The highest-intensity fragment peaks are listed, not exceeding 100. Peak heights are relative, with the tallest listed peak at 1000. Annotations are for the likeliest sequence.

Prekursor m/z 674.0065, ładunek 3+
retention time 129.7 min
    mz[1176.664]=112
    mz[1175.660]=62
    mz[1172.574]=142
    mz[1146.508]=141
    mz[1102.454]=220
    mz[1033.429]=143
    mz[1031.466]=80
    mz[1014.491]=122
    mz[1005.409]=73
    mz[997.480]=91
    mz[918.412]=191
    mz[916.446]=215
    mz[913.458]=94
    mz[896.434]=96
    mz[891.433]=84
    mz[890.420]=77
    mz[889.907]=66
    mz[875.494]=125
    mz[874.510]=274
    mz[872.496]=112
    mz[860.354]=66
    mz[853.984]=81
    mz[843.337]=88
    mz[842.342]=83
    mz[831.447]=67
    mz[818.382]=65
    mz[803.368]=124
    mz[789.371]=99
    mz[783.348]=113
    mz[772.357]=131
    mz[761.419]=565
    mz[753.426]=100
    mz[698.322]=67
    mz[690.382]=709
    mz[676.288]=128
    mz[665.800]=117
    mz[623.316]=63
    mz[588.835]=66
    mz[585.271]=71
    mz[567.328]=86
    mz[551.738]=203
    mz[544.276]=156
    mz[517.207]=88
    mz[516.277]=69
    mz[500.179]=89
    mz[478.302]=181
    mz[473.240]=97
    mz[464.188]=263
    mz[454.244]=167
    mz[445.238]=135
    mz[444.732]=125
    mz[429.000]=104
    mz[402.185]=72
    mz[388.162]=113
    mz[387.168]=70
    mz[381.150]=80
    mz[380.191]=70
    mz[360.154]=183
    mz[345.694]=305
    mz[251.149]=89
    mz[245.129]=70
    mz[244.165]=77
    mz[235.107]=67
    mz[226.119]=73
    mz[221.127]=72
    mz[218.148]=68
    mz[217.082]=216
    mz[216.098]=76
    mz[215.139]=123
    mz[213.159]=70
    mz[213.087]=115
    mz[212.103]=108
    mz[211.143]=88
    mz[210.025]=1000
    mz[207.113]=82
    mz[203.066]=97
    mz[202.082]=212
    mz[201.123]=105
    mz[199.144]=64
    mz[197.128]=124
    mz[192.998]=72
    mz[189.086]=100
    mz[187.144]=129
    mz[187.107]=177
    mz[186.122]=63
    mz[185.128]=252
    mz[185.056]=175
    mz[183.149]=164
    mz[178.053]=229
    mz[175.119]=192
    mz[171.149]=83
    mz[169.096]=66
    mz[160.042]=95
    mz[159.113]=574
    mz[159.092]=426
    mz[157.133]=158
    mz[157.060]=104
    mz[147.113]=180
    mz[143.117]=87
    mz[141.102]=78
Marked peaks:
147.113 y1+ +K
218.148 y2+ +A
478.302 y4+ +FL
690.382 y6+ +PD
345.694 y6++
761.419 y7+ +A
874.510 y8+ +I
1033.429 b10+
517.207 b10++
1146.508 b11+ +L
201.123 y2-NH3+
203.066 a2+
Suggested sequence: DDPNGKFSDGLIAPDFLAK (90%)
Mods: none
Elemental formula: C91H138N22O30
Mass error: +1.4 ppm
Explained intensity: 20%
Cleavages seen: 7 of 18
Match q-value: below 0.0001
Residues whose order the peaks leave open: D1-G10, P14-D15, F16-L17

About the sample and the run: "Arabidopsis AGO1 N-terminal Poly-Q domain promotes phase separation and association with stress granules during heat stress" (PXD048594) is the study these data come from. Source species: Arabidopsis thaliana. Sample details: material: seedlings, GFP immunoprecipitate. The proteins underwent trypsin digestion. Instrument = Q Exactive Plus.